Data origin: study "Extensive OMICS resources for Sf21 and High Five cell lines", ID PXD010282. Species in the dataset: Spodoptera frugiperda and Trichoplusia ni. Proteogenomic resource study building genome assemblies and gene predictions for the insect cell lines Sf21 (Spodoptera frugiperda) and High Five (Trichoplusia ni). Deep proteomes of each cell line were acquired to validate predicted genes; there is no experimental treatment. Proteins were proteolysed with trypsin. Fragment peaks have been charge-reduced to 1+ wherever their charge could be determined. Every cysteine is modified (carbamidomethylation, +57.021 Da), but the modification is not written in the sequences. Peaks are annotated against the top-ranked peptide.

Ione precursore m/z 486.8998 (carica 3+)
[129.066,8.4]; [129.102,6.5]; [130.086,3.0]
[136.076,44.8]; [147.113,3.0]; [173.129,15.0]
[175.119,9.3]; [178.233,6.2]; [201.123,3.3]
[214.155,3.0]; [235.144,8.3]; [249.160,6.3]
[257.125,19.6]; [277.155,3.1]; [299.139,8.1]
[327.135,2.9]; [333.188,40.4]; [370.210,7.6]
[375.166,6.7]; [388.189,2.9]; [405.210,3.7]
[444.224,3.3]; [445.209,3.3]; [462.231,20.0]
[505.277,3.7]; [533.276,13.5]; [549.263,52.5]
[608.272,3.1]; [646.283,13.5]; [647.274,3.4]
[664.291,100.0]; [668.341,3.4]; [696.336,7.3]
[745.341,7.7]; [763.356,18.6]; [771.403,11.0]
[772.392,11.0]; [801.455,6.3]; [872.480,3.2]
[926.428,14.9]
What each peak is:
- 129.066: b_2
- 136.076: imm(Y)
- 175.119: y_1
- 249.160: int. LY-CO
- 257.125: b_3
- 277.155: int. LY
- 299.139: int. YY-CO
- 327.135: int. YY
- 333.188: y_3
- 370.210: b_4
- 405.210: int. QLY
- 444.224: y_4-H2O
- 445.209: y_4-NH3
- 462.231: y_4
- 505.277: a_5
- 533.276: b_5
- 549.263: y_5
- 646.283: y_6-H2O
- 664.291: y_6
- 668.341: a_6
- 696.336: b_6
- 745.341: y_7-H2O
- 763.356: y_7
- 926.428: y_8
Leading candidate: GAQLYYVDSEGTR
Confidence in the match: confident
Elemental formula: C63H95N17O23
Monoisotopic mass: 1457.6787 Da
Error: -0.8 ppm
Intensity explained: 81%
Backbone bonds with an ion: 10 of 12
Order taken from the database: G1-A2, G11-T12